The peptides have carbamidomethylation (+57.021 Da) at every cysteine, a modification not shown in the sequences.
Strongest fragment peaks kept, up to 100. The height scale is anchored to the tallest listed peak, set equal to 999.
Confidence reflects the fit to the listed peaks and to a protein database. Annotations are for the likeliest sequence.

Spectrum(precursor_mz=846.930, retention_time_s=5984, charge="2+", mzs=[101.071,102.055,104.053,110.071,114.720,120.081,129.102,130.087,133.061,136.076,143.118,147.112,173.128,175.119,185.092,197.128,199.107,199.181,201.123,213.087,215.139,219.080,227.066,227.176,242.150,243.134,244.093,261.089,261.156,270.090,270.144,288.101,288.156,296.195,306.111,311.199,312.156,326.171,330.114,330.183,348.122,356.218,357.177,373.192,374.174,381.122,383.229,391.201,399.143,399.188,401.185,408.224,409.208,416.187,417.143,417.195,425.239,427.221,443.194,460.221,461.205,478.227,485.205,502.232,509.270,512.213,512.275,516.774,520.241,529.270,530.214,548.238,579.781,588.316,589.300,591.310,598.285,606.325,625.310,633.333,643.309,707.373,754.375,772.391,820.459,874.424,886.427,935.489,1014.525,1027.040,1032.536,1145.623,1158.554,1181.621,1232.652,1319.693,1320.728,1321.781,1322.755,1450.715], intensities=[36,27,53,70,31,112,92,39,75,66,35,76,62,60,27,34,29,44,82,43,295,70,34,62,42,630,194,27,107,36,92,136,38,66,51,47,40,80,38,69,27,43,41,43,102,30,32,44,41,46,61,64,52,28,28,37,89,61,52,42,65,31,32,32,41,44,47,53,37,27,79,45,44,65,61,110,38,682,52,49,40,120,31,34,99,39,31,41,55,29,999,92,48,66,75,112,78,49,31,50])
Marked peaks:
y1	147.112
y2	261.156
y3	408.224
y4	509.270
y5	606.325
y6	707.373
y7	820.459
y8	935.489
y9	1032.536
y9^2	516.774
y10	1145.623
y11	1232.652
y12	1319.693
y13	1450.715
b2	243.134
b3	374.174
b4	461.205
b5	548.238
y1-H2O	129.102
y1-NH3	130.087
y3-NH3	391.201
y5-H2O	588.316
y5-NH3	589.300
y9-H2O	1014.525
b4-H2O	443.194
b6-H2O	643.309
a2	215.139
a5	520.241
internal SL-CO	173.128
internal PD-CO	185.092
internal TP	199.107
internal SL	201.123
internal PD	213.087
internal MS	219.080
internal EM	261.089
internal SSL-H2O	270.144
internal MSS-H2O	288.101
internal SSL	288.156
internal MSS	306.111
internal LPD	326.171
internal EMS-H2O	330.114
internal EMS	348.122
internal PDLT	427.221
internal PTFN	460.221
imm. E	102.055
imm. M	104.053
imm. F	120.081
Suggested sequence: LEMSSLPDLTPTFNK (99%)
Formula: C75H121N17O25S; Calculated mass: 1691.8440 Da; Share of listed intensity explained: 67%; Protein match: Laminin subunit beta-3 (LAMB3, Q13751); Position in protein: 772-786; Protein's organism: Homo sapiens; Precursor neutral mass: 1691.845 Da; Order taken from the database: L1-E2

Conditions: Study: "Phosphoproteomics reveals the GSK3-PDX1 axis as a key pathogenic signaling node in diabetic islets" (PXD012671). Species listed for the study: Homo sapiens and Mus musculus. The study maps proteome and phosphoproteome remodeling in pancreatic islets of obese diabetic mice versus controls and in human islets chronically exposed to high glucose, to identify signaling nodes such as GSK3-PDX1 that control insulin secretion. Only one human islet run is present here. Sample details: material: pancreatic islets. Proteolysis was carried out with trypsin. Instrument: Q Exactive (fragmentation by HCD).